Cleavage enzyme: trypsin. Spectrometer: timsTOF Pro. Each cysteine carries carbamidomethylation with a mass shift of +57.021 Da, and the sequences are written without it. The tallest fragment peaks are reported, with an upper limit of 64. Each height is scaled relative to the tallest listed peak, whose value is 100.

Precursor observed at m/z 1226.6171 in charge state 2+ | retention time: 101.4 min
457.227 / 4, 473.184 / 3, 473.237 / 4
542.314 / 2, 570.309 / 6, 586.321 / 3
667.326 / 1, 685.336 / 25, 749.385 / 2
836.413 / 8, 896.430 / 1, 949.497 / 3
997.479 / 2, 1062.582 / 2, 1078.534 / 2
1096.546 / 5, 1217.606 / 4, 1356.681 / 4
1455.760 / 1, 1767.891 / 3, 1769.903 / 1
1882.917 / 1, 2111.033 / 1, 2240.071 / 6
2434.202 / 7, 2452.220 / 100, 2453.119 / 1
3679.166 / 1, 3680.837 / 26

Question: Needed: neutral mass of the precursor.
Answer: 2451.220 Da [(m/z − 1.00728) × 2].

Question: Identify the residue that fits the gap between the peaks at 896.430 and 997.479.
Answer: Here the gap is 101.049, a match for threonine (T) with its residue mass of 101.048.

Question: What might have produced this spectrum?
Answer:
1) LVEDLDPNTVMYLISYIYYK (prob. 0.99)

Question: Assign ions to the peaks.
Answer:
457.227	b(4)
473.184	int(EDLD)
473.237	y(3)
542.314	a(5)
570.309	b(5)
586.321	y(4)
667.326	b(6)-H2O
685.336	b(6)
749.385	y(5)
836.413	y(6)
896.430	b(8)
949.497	y(7)
997.479	b(9)
1062.582	y(8)
1078.534	b(10)-H2O
1096.546	b(10)
1217.606	precursor-H2O(2+)
1356.681	y(10)
1455.760	y(11)
1767.891	y(14)
1882.917	y(15)
2111.033	y(17)
2240.071	y(18)
2452.220	precursor

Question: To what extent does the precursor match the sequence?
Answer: From the calculated m/z, 1226.6215, an error of -3.5 ppm follows.

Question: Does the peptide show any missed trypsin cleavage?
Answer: No missed sites.